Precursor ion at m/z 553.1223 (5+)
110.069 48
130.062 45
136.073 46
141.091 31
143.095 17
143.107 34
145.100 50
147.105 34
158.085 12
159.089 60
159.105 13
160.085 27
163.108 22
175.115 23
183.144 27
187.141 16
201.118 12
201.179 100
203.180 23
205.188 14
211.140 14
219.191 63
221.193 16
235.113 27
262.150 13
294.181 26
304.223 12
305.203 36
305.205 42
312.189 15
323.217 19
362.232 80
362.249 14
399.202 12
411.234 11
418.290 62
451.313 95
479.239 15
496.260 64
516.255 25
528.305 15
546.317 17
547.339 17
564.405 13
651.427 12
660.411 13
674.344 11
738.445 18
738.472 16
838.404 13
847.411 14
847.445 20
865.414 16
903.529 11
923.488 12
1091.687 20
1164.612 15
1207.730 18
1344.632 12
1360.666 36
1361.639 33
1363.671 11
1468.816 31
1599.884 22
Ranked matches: {"[iTRAQ8plex]-LQGGK[iTRAQ8plex]DFNMPLTISSLK[iTRAQ8plex]": "99%"}
Modifications: an iTRAQ 8-plex tag on the N-terminus, an iTRAQ 8-plex tag on K5 and an iTRAQ 8-plex tag on K17; Monoisotopic mass: 2760.5976 Da; Precursor mass error: -8.1 ppm; Explained intensity: 16%; Cleavages seen: 9 of 16; Protein's organism: Mus musculus
Fragment annotation: [(418.29, "b(1)"), (451.31, "y(1)"), (564.41, "y(2)"), (651.43, "y(3)"), (660.41, "b(4)"), (738.47, "y(4)"), (1207.73, "b(6)"), (1468.82, "b(8)"), (1599.88, "b(9)")]

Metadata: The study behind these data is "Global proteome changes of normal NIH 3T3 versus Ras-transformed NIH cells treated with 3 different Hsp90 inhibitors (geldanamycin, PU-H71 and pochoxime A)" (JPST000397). The sample was sourced from Mus musculus. Recorded for this sample: material: cultured fibroblast cells; time: 24 h treatment; medium: DMEM with 10% fetal bovine serum; mixed in run: normal NIH-3T3 and Ras-transformed NIH-3T3 cells treated with vehicle (DMSO), geldanamycin, PU-H71 or pochoxime A. Proteins were digested with trypsin. Instrument of acquisition: TripleTOF 5600.